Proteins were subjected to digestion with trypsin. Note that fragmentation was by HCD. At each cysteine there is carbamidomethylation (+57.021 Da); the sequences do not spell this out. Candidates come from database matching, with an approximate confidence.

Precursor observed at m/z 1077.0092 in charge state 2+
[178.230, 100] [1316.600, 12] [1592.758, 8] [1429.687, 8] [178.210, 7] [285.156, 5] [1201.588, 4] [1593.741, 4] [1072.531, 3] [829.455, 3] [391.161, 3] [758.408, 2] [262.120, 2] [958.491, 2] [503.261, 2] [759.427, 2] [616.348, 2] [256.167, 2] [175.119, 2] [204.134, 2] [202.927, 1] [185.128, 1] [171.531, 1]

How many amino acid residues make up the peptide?
It contains 19 residues.

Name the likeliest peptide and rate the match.
VANFEYIDENEAAALEAQR
Conf.: firm, 99%

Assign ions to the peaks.
175.119 y1, 256.167 int AAL, 285.156 b3, 391.161 int NFE, 503.261 y4, 616.348 y5, 758.408 y7, 829.455 y8, 958.491 y9, 1072.531 y10, 1201.588 y11, 1316.600 y12, 1429.687 y13, 1592.758 y14

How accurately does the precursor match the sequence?
The calculated m/z is 1077.0109, so the error is -1.6 ppm.

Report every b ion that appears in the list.
b3.